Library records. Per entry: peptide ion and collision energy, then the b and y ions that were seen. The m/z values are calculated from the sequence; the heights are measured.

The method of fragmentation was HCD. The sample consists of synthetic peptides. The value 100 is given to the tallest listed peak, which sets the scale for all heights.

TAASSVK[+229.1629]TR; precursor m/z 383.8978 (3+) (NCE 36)
173.092 40 b2
175.119 35 y1
244.129 2 b3
276.167 10 y2
317.216 5 y3²⁺
366.750 4 y4²⁺
410.266 12 y5²⁺
453.782 50 y6²⁺
489.301 100 y7²⁺
524.819 38 y8²⁺
633.424 4 y3
906.557 6 y6

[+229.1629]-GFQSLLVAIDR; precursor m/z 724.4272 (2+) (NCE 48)
175.119 100 y1
287.192 32 b1
290.146 12 y2
403.230 5 y3
434.260 22 b2
474.267 11 y4
562.319 34 b3
573.336 6 y5
649.351 64 b4
686.420 6 y6
762.435 50 b5
799.504 3 y7
875.519 27 b6
886.536 5 y8
974.587 5 b7
1014.594 2 y9
1273.735 2 b10

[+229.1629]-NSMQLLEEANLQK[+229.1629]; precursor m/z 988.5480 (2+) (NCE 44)
344.213 58 b1
376.276 30 y1
431.245 73 b2
504.334 16 y2
562.286 57 b3
617.418 7 y3
690.344 100 b4
731.461 4 y4
803.428 37 b5
916.512 16 b6
931.541 2 y6
1045.555 10 b7
1060.584 1 y7
1174.598 6 b8
1245.635 2 b9
1359.678 1 b10

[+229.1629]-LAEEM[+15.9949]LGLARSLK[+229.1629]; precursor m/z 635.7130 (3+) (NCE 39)
343.254 100 b1
366.750 10 y4²⁺
376.276 95 y1
402.269 15 y5²⁺
414.291 46 b2
458.811 8 y6²⁺
487.321 25 y7²⁺
489.360 49 y2
543.334 61 b3
543.863 38 y8²⁺
576.392 100 y3
617.381 10 y9²⁺
665.374 5 b10²⁺
672.377 56 b4
681.902 5 y10²⁺
708.890 2 b11²⁺
732.493 3 y4
746.424 3 y11²⁺
781.942 13 y12²⁺
803.530 3 y5
819.412 15 b5
932.496 2 b6
973.636 7 y7
989.518 10 b7
1086.720 2 y8

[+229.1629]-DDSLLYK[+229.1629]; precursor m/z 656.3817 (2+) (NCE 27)
345.197 29 b1
376.276 37 y1
460.224 100 b2
539.339 38 y2
547.256 18 b3
652.423 34 y3
660.340 29 b4
765.507 12 y4
773.424 30 b5
852.539 60 y5
936.488 16 b6
967.566 17 y6

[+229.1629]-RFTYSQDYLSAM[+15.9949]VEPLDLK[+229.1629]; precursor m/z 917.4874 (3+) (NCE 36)
376.276 39 y1
386.271 3 b1
407.765 9 y5²⁺
442.745 2 b5²⁺
489.360 57 y2
506.774 3 b6²⁺
564.288 80 b7²⁺
604.387 32 y3
634.387 2 b3
645.819 33 b8²⁺
702.361 20 b9²⁺
717.471 12 y4
745.878 26 b10²⁺
781.396 24 b11²⁺
814.524 100 y5
854.914 25 b12²⁺
904.448 5 b13²⁺
943.566 22 y6
968.969 5 b14²⁺
1012.541 3 b6
1042.635 11 y7
1127.568 28 b7
1290.632 13 b8
1403.716 7 b9
1490.748 4 b10
1561.785 4 b11

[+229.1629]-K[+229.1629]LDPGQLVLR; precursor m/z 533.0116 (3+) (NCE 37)
175.119 11 y1
294.218 4 b1²⁺
350.760 2 b2²⁺
387.271 1 y3
408.273 100 b3²⁺
485.310 3 b5²⁺
500.355 1 y4
549.340 15 b6²⁺
605.882 13 b7²⁺
655.416 5 b8²⁺
685.436 2 y6
782.488 60 y7
815.539 2 b3
897.515 1 y8
1010.599 1 y9

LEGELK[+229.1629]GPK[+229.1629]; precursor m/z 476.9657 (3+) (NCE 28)
237.168 4 y2²⁺
243.134 27 b2
265.679 3 y3²⁺
300.155 7 b3
376.276 5 y1
429.198 6 b4
444.308 47 y4²⁺
450.274 5 b6²⁺
473.328 16 y2
478.784 2 b7²⁺
500.850 32 y5²⁺
530.350 34 y3
565.371 6 y6²⁺
593.882 100 y7²⁺
658.403 21 y8²⁺